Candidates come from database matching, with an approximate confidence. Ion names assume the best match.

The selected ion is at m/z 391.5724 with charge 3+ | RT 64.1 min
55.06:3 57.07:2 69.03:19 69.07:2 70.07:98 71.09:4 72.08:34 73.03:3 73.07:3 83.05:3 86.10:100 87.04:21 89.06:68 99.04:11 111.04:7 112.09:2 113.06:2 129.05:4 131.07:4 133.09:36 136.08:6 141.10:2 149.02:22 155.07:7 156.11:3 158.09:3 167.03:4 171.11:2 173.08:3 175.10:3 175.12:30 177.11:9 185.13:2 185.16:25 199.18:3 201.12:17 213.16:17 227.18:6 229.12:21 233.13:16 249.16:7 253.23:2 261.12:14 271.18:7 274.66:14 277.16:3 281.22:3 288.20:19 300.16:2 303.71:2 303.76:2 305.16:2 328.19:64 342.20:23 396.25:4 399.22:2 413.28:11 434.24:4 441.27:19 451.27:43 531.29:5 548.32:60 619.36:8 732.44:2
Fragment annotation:
70.07  immonium P
72.08  immonium V
86.10  immonium L/I
112.09  immonium R-NH3
136.08  immonium Y
158.09  y1-NH3
175.12  y1
185.13  internal-LA
185.16  a2
199.18  internal-LL-CO
201.12  internal-ID-CO
213.16  b2
227.18  internal-LL
229.12  internal-ID
233.13  internal-PY-CO
249.16  internal-YI-CO
261.12  internal-PY
271.18  y2-NH3
274.66  y4++
277.16  internal-YI
288.20  y2
328.19  b3
342.20  internal-IDL
434.24  y3-NH3
441.27  b4
451.27  y3
531.29  y4-NH3
548.32  y4
619.36  y5
732.44  y6
Interpretation: VIDLLAPYIR (very high, 99%)
Mods: none
Theoretical neutral mass: 1171.6965 Da
Matched intensity: 71%
Bonds covered: 8 of 9
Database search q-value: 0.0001
From protein: ATP synthase subunit beta (atpD, A0A3F3H0Q5)
Residues: 136-145
Stretches of unproven order: V1-I2

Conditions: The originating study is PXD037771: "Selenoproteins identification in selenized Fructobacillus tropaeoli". Sample: Fructobacillus tropaeoli. Conditions of this sample: strain: CRL 2034; material: cell-free extract; medium: MRSf; time: 24 h growth; extract: size-exclusion chromatography selenium peak fraction, trypsin digest. Peptides were produced with trypsin as the protease. Run on Q Exactive HF, fragmented with HCD.